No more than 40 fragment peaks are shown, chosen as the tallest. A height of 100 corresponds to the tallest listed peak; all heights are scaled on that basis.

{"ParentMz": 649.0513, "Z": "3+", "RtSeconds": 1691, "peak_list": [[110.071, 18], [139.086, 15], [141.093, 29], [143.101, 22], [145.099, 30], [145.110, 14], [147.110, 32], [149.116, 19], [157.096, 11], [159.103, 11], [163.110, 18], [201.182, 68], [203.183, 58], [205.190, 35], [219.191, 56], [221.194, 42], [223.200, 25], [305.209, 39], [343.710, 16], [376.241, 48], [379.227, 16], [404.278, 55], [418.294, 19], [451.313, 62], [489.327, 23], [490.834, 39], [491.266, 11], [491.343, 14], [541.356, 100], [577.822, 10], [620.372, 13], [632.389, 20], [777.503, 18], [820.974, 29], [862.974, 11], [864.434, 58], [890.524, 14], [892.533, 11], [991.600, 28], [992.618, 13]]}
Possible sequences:
1) (+304.21)-ALMEDPTK(+304.21)K(+304.21) (confidence 90%)
Chemical formula: C65[13C]21H149N20[15N]3O24S
Precursor mass error: -8.3 ppm
Explained intensity: 29%
Backbone bonds with an ion: 5 of 8
Order not shown by the fragments: E4-D5, P6-K8
Assignments: 305.209 intact tag; 376.241 b1; 451.313 y1; 489.327 b2; 541.356 y4++; 620.372 b3; 864.434 b5

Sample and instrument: Source species: Penaeus vannamei. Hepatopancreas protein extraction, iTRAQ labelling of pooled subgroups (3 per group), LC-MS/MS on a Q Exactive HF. Experimental condition: material: hepatopancreas; treatment: white spot syndrome virus infection; time: 12 h post infection. The proteins were cleaved with trypsin. Note that the instrument was Q Exactive HF.